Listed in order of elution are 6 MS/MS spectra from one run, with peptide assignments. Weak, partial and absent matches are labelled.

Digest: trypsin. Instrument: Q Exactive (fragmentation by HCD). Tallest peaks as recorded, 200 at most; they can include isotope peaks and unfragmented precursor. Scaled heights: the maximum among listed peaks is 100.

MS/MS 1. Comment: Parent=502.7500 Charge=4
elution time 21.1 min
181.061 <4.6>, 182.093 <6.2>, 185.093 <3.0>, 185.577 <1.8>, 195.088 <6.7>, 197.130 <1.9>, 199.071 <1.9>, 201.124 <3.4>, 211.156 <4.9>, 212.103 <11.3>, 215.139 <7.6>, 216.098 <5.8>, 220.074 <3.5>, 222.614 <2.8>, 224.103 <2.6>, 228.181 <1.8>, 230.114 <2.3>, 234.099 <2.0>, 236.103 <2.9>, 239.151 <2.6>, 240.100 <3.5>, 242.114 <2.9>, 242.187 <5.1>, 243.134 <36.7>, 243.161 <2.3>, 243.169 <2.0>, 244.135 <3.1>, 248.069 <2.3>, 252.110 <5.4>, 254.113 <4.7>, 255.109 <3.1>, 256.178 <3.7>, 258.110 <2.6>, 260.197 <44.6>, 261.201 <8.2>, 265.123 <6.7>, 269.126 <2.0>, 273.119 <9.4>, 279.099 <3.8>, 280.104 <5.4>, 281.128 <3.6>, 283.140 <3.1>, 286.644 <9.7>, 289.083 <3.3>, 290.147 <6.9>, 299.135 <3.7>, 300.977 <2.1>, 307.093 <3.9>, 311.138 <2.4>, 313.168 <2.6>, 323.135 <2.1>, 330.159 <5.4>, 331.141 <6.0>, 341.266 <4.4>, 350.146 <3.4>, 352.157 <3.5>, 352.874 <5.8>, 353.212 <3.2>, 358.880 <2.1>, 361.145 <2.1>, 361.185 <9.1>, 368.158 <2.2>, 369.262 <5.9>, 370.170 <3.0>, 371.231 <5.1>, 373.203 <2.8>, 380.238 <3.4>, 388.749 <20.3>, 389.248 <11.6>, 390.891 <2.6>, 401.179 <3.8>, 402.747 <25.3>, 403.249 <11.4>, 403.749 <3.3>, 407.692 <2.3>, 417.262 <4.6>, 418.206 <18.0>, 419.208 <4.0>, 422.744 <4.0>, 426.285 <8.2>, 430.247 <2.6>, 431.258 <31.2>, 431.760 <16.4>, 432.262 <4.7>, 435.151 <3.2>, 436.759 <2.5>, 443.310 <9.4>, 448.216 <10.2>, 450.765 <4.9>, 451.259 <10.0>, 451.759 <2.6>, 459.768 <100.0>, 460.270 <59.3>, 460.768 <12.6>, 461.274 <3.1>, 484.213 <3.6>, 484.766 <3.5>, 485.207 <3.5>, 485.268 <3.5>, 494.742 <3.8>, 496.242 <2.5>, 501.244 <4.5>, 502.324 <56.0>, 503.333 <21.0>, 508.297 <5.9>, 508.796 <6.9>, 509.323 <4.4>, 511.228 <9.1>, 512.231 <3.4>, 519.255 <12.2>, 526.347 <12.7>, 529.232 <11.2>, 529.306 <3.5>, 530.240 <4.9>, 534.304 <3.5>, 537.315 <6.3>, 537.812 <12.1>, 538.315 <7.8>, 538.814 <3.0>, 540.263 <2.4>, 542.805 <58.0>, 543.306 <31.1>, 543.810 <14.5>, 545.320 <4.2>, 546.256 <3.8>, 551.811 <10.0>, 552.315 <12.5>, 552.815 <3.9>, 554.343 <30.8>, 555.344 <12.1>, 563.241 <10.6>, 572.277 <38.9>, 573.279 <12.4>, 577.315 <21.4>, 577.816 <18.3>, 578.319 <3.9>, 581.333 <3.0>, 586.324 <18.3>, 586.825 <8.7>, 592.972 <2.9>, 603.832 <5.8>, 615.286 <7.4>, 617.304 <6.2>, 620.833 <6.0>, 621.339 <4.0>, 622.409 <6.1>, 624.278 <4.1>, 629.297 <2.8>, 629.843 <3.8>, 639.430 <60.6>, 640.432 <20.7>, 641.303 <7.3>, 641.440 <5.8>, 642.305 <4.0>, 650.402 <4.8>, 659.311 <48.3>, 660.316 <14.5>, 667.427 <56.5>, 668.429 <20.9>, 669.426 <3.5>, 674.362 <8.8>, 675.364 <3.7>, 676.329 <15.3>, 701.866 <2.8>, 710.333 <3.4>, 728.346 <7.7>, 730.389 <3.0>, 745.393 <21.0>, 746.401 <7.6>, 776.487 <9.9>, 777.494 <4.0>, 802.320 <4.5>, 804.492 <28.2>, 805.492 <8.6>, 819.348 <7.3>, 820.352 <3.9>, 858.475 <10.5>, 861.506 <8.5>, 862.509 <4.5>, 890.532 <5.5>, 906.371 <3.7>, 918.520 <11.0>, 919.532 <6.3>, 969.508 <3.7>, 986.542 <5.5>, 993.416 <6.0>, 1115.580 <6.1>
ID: RVLGQLHGGPSSC[Carbamidomethyl]SAT[Dehydrated]GADR
ID confidence: 50%
Other candidates: RVLGQLHGGPSSC[Carbamidomethyl]S[Dehydrated]ATGADR [10%]
Localization is not certain.
Measured neutral mass: 2006.971 Da
Explained peaks for the leading candidate: 459.768 b9++, 639.430 a6, 460.270 b9++ isotope, 542.805 b11-H2O++, 667.427 b6, 659.311 y7, 572.277 y6, 431.258 b8++, 543.306 b11-H2O++ isotope, 554.343 b5, 804.492 b7, 402.747 b7++, 668.429 b6 isotope, 640.432 a6 isotope, 586.324 b12-H2O++, 418.206 y4, 431.760 b8++ isotope, 660.316 y7 isotope, 543.810 b11-H2O++ 2nd isotope, 526.347 a5, 460.768 b9++ 2nd isotope, 552.315 b11++ isotope, 573.279 y6 isotope, 555.344 b5 isotope, 403.249 b7++ isotope, 212.103 internal GGP, 918.520 b9, 451.259 b9-NH3++, 551.811 b11++, 776.487 a7, 286.644 y6++, 273.119 y2-NH3, 361.185 y3, 586.825 b12-H2O++ isotope, 805.492 b7 isotope, 861.506 b8, 426.285 b4, 819.348 y8, 641.303 y7-H2O, 508.796 b10++ isotope, 290.147 y2, 195.088 internal HG, 537.315 b5-NH3, 993.416 y10, 369.262 b3, 508.297 b10++, 641.440 a6 2nd isotope, 890.532 a9, 330.159 y7++, 252.110 internal HGG, 450.765 b9-H2O++, 650.402 b6-NH3, 432.262 b8++ 2nd isotope, 862.509 b8 isotope, 802.320 y8-NH3, 341.266 a3, 777.494 a7 isotope, 422.744 b8-NH3++, 419.208 y4 isotope, 642.305 y7-H2O isotope, 552.815 b11++ 2nd isotope, 820.352 y8 isotope, 401.179 y4-NH3, 256.178 b2, 906.371 y9, 299.135 internal GGPS, 484.213 y5-NH3, 220.074 internal SC[Carbamidomethyl]-CO, 403.749 b7++ 2nd isotope, 283.140 internal AT[Dehydrated]GA, 461.274 b9++ 3rd isotope, 185.093 internal PS, 242.114 internal GPS, 224.103 internal GPS-H2O, 239.151 b2-NH3, 451.759 b9-NH3++ isotope, 248.069 internal SC[Carbamidomethyl], 228.181 a2

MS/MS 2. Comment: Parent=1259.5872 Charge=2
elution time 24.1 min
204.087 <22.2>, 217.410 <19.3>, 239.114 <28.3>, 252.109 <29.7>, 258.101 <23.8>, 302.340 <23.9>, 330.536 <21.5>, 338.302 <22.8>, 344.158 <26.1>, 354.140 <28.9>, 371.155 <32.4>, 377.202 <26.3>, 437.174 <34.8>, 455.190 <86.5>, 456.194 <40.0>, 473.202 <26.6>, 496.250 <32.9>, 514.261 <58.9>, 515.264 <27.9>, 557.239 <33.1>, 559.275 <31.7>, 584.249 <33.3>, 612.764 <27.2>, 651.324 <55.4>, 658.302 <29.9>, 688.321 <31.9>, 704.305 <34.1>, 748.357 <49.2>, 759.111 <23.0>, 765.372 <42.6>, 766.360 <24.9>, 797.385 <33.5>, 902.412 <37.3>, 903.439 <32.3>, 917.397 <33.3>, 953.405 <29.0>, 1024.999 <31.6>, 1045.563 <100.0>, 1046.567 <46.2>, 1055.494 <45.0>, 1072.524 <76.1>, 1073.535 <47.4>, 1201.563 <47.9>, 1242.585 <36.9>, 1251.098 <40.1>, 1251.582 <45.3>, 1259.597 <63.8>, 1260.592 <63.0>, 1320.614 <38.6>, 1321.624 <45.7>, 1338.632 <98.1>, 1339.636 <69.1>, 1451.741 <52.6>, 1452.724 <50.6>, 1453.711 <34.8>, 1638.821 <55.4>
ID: EAGNTFTC[Carbamidomethyl]SVLHEGLHNHHTEK
ID confidence: 90%
PTMs: carbamidomethylation on C8; Intensity explained: 47%; Measured neutral mass: 2517.160 Da
Explained peaks: 1338.632 y11, 455.190 b5-H2O, 1072.524 y9, 1339.636 y11 isotope, 514.261 y4, 651.324 y5, 1451.741 y12, 1201.563 y10, 1073.535 y9 isotope, 1321.624 y11-NH3, 1055.494 y9-NH3, 765.372 y6, 456.194 b5-H2O isotope, 1320.614 y11-H2O, 902.412 y7, 496.250 y4-H2O, 252.109 internal HN, 354.140 b4-H2O, 239.114 internal HT, 515.264 y4 isotope, 473.202 b5, 377.202 y3, 344.158 internal AGNT

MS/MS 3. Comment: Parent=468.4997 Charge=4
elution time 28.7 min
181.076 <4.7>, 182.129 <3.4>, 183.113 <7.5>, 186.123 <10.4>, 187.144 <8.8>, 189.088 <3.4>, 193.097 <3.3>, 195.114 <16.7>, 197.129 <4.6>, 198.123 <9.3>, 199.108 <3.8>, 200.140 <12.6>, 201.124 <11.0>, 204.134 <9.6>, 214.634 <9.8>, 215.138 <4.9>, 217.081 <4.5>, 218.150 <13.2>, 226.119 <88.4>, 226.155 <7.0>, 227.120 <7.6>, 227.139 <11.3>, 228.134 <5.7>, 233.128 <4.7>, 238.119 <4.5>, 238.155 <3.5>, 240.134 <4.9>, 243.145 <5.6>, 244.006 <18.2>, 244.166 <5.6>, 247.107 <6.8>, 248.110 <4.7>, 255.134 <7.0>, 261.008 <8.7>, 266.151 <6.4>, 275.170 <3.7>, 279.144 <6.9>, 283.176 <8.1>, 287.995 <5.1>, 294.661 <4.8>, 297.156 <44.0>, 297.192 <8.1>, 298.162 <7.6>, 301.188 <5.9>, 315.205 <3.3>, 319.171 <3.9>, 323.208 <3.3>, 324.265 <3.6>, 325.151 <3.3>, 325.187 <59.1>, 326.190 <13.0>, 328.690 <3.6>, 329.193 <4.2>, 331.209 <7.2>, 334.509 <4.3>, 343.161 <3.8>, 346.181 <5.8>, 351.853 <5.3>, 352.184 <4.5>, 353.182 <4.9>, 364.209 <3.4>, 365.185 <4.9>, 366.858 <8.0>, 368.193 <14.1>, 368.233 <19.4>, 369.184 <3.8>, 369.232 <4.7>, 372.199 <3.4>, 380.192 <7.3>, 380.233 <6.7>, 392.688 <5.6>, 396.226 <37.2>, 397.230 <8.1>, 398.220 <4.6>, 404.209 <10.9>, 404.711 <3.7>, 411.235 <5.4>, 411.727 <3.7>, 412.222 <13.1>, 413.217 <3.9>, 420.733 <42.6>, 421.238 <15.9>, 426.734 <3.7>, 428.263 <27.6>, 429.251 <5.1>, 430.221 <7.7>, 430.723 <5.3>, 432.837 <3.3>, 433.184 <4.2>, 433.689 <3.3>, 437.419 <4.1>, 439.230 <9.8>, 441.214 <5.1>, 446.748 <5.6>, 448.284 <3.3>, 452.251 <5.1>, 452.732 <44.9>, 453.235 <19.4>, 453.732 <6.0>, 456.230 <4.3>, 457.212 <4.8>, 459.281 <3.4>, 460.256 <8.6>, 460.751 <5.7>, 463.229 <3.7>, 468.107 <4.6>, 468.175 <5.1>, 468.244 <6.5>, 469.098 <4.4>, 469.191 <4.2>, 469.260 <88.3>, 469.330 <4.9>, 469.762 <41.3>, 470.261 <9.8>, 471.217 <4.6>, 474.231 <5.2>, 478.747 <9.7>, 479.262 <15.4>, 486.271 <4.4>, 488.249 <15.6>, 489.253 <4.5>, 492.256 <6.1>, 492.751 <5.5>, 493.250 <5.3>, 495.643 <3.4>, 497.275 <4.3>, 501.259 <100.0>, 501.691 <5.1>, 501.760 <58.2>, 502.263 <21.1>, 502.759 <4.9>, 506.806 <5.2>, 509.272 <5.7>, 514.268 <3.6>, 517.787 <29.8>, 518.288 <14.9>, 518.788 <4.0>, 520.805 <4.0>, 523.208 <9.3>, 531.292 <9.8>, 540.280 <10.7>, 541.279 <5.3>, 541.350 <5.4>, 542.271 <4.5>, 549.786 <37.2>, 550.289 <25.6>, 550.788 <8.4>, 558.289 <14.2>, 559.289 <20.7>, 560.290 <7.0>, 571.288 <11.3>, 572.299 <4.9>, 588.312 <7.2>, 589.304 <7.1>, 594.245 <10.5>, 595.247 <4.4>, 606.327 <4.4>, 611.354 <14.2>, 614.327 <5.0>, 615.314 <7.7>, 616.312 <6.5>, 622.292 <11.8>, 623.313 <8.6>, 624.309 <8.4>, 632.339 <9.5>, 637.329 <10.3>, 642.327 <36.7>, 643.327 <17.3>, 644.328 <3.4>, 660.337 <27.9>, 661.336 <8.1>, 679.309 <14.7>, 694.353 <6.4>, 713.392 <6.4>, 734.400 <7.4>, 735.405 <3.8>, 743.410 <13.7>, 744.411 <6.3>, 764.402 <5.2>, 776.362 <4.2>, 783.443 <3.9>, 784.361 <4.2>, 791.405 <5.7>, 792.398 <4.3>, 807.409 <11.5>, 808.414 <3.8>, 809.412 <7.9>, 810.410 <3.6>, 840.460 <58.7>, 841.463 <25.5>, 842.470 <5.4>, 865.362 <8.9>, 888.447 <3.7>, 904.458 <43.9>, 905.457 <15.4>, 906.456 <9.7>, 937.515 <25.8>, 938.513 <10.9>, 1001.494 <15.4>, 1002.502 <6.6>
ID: APQVYTIPPPKE[Carbamidomethyl]QM[Oxidation]AK
ID confidence: 40%
Other candidates: APQVYTIPPPK[Carbamidomethyl]EQM[Oxidation]AK [35%]
Localization is not certain.
Measured neutral mass: 1869.970 Da
Explained peaks for the leading candidate: 501.259 y8++, 469.260 y8-CH4SO++, 325.187 internal PQV, 840.460 y7-CH4SO, 501.760 y8++ isotope, 452.732 y7++, 297.156 b3, 904.458 y7, 420.733 y7-CH4SO++, 469.762 y8-CH4SO++ isotope, 396.226 b4, 549.786 y9++, 642.327 b6-H2O, 517.787 y9-CH4SO++, 660.337 b6, 937.515 y8-CH4SO, 550.289 y9++ isotope, 841.463 y7-CH4SO isotope, 502.263 y8++ 2nd isotope, 559.289 b5, 453.235 y7++ isotope, 643.327 b6-H2O isotope, 421.238 y7-CH4SO++ isotope, 488.249 internal PQVY, 905.457 y7 isotope, 518.288 y9-CH4SO++ isotope, 679.309 y5, 743.410 y6-CH4SO, 218.150 y2, 412.222 internal PKE[Carbamidomethyl], 326.190 internal PQV isotope, 200.140 y2-H2O, 807.409 y6, 201.124 y2-NH3, 938.513 y8-CH4SO isotope, 404.209 y6++, 540.280 internal PKE[Carbamidomethyl]Q, 637.329 internal PPKE[Carbamidomethyl]Q, 531.292 a5, 470.261 y8-CH4SO++ 2nd isotope, 906.456 y7 2nd isotope, 632.339 a6, 550.788 y9++ 2nd isotope, 661.336 b6 isotope, 397.230 b4 isotope, 366.858 y9+++, 615.314 y5-CH4SO, 298.162 b3 isotope, 560.290 b5 isotope, 279.144 b3-H2O, 744.411 y6-CH4SO isotope, 492.256 y8-H2O++, 301.188 y3-CH4SO, 509.272 internal PPKE[Carbamidomethyl], 842.470 y7-CH4SO 2nd isotope, 541.279 internal PKE[Carbamidomethyl]Q isotope, 365.185 y3, 489.253 internal PQVY isotope, 606.327 y10++, 334.509 y8+++, 518.788 y9-CH4SO++ 2nd isotope, 808.414 y6 isotope, 404.711 y6++ isotope, 644.328 b6-H2O 2nd isotope, 323.208 internal PPK

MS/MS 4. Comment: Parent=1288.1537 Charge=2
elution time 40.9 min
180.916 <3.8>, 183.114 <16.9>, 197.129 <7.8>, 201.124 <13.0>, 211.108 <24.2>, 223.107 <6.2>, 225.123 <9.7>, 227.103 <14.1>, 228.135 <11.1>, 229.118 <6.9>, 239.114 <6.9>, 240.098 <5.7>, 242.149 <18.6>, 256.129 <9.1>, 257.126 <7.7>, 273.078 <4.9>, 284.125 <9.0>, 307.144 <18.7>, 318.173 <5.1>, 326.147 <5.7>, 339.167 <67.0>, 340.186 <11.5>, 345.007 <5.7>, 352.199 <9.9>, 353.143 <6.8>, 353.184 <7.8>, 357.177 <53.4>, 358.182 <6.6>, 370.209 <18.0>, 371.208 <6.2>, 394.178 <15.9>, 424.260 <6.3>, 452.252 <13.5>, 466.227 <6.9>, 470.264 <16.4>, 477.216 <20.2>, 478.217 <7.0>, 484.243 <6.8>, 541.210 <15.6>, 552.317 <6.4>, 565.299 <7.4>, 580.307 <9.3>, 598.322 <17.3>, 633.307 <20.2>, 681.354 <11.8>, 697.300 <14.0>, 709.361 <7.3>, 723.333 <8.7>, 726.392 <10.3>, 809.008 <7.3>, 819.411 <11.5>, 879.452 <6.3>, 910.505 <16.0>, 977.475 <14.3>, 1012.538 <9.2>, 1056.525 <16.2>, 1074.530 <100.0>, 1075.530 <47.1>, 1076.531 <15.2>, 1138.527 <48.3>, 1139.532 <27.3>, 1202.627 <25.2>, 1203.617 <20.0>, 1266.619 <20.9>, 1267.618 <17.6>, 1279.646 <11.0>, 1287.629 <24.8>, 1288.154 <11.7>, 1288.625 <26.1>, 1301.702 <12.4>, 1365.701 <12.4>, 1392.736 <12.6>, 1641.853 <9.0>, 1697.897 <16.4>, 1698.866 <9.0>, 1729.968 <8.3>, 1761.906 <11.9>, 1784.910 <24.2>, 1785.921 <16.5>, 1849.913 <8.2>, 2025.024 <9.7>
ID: EVQLQESGPELVKPGASVK[Carboxymethyl]M[Oxidation]SC[Carbamidomethyl]K
ID confidence: 35%
Measured neutral mass: 2574.293 Da
Explained peaks: 1074.530 y10-CH4SO, 339.167 b3-H2O, 357.177 b3, 1138.527 y10, 1075.530 y10-CH4SO isotope, 1139.532 y10 isotope, 1202.627 y11-CH4SO, 211.108 b2-H2O, 1266.619 y11, 477.216 y4-CH4SO, 307.144 y2, 370.209 internal QLQ, 1267.618 y11 isotope, 598.322 b5, 1697.897 y16-CH4SO, 470.264 b4, 394.178 y3, 541.210 y4, 1076.531 y10-CH4SO 2nd isotope, 977.475 y9-CH4SO, 452.252 b4-H2O, 201.124 a2, 1365.701 y12, 1761.906 y16, 340.186 internal PEL, 1279.646 precursor-NH3++, 580.307 b5-H2O, 284.125 internal GPE, 709.361 b6-H2O, 478.217 y4-CH4SO isotope, 229.118 b2, 358.182 b3 isotope

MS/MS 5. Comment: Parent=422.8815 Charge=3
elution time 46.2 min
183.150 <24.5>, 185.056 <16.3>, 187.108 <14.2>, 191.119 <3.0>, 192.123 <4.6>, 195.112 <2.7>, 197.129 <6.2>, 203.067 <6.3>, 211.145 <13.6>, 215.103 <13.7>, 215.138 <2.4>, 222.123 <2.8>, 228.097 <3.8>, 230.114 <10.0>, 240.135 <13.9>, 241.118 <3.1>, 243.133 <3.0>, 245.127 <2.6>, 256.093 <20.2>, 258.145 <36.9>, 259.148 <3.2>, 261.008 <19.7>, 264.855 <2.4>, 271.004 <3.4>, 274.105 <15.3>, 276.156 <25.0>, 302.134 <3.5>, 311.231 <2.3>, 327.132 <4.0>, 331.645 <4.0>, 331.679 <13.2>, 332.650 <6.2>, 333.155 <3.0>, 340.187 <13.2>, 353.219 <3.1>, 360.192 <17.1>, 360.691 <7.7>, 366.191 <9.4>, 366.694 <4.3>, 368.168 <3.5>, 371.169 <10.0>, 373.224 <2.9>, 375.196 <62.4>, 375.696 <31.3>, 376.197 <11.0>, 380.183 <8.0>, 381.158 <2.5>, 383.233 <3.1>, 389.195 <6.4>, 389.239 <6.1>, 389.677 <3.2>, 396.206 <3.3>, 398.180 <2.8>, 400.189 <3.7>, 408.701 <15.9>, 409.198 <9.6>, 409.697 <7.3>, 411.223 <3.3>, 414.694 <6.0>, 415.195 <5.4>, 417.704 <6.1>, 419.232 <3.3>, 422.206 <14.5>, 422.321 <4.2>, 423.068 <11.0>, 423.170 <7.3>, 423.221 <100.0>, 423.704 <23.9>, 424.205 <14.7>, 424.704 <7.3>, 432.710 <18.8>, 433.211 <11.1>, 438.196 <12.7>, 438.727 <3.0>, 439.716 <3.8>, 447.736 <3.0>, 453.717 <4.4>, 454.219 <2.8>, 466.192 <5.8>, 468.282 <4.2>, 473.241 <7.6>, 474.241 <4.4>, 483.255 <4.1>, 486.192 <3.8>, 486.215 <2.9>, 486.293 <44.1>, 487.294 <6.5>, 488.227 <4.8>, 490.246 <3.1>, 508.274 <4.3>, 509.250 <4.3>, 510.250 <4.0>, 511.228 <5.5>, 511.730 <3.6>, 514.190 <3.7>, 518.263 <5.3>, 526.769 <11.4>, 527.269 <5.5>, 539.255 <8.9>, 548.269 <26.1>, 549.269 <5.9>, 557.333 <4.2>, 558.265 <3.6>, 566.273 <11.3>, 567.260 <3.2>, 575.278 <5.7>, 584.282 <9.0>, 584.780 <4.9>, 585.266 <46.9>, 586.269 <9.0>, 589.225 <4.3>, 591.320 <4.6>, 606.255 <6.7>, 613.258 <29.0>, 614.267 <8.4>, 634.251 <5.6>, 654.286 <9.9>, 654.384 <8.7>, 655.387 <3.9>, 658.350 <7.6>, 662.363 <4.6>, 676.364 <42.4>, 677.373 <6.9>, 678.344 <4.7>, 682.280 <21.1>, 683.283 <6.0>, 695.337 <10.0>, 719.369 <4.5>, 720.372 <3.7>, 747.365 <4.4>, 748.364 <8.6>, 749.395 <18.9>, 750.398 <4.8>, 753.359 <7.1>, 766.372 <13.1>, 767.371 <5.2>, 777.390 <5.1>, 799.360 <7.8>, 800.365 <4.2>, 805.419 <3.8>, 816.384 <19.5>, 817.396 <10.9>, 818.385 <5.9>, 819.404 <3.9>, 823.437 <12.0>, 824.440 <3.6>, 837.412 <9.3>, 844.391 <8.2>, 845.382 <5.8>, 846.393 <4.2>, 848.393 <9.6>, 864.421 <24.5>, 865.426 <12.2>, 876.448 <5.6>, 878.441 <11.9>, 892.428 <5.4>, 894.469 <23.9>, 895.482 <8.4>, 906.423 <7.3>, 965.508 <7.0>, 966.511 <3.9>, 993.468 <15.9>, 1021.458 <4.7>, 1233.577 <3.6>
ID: no confident match
Measured neutral mass: 1265.623 Da

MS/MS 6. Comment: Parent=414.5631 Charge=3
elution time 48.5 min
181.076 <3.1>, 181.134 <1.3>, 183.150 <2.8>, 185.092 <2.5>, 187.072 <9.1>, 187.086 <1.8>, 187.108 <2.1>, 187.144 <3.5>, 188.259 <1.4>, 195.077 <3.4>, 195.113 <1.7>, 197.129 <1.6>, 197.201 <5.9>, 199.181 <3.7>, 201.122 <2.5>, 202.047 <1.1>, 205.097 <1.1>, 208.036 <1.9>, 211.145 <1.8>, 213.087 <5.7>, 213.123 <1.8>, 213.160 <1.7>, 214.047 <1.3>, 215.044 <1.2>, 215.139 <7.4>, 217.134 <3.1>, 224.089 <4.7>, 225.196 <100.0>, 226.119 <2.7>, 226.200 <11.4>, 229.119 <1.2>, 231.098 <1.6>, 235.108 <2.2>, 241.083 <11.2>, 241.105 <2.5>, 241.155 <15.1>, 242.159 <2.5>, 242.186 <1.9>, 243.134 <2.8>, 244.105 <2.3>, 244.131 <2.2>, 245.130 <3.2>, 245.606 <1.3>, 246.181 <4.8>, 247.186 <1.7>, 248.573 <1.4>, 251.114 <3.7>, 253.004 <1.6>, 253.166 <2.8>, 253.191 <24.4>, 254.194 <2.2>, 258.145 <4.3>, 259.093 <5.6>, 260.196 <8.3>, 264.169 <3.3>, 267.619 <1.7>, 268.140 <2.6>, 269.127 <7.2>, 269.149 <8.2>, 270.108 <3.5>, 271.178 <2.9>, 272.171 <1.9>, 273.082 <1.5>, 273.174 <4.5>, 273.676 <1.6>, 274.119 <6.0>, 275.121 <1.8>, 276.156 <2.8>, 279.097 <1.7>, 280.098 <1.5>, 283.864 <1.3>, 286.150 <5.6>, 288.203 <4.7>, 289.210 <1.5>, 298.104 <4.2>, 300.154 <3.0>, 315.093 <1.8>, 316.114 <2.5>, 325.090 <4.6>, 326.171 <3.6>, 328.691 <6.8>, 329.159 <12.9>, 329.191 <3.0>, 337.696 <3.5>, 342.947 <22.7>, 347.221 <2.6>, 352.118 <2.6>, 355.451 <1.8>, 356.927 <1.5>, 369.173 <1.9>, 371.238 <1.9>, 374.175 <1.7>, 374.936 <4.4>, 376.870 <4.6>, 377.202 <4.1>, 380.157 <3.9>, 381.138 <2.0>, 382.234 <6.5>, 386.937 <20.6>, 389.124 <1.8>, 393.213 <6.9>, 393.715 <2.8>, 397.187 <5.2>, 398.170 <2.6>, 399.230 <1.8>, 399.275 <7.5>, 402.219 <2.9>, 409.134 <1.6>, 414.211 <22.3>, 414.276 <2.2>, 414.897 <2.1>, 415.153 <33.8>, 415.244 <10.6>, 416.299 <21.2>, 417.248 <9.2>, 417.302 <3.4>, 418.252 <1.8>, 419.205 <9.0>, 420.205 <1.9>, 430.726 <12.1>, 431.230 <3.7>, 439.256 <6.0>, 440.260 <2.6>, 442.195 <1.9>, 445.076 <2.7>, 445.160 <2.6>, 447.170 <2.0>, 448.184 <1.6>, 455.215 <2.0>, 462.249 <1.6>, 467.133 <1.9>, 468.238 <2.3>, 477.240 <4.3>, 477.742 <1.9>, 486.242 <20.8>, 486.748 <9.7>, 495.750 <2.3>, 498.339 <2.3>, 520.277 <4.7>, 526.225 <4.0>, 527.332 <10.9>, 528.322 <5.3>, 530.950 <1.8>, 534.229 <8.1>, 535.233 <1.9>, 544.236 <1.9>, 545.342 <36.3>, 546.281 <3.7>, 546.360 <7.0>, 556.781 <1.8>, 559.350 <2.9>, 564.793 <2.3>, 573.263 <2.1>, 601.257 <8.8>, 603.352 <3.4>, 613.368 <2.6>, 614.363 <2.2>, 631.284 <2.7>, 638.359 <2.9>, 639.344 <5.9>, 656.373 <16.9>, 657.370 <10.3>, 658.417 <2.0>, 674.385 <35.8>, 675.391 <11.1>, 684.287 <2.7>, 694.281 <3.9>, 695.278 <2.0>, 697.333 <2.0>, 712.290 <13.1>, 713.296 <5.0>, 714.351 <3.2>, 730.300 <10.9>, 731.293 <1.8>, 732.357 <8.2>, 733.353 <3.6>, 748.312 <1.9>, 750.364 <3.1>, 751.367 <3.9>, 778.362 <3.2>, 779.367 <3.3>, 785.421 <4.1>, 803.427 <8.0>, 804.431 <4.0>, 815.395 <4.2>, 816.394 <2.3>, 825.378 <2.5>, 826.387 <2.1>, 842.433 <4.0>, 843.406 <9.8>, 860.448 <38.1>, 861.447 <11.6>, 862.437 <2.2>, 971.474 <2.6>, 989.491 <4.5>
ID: [Delta:H(2)C(2)]-LLEGEEERLK
ID confidence: 90%
PTMs: an acetaldehyde adduct on the N-terminus; Intensity explained: 48%; Measured neutral mass: 1240.667 Da
Explained peaks: 225.196 a2, 860.448 y7, 545.342 y4, 674.385 y5, 253.191 b2, 416.299 y3, 486.242 y8-H2O++, 656.373 y5-H2O, 430.726 y7++, 861.447 y7 isotope, 226.200 a2 isotope, 241.083 internal EE-H2O, 675.391 y5 isotope, 527.332 y4-H2O, 657.370 y5-H2O isotope, 486.748 y8-H2O++ isotope, 187.072 internal EG, 260.196 y2, 803.427 y6, 399.275 y3-NH3, 215.139 internal LE-CO, 393.213 y6-H2O++, 328.691 y5-H2O++, 382.234 b3, 439.256 b4, 286.150 internal ER, 259.093 internal EE, 989.491 y8, 273.174 y4++, 298.104 internal EGE-H2O, 785.421 y6-H2O, 804.431 y6 isotope, 842.433 y7-H2O, 431.230 y7++ isotope, 337.696 y5++, 417.302 y3 isotope, 264.169 y4-H2O++, 300.154 internal LEG, 329.191 y5-H2O++ isotope, 402.219 y6++, 393.715 y6-H2O++ isotope, 243.134 internal LE, 440.260 b4 isotope, 971.474 y8-H2O, 268.140 internal ER-H2O, 445.160 internal EGEE, 316.114 internal EGE, 254.194 b2 isotope, 242.186 y2-H2O, 544.236 internal EEER, 231.098 internal EE-CO, 273.676 y4++ isotope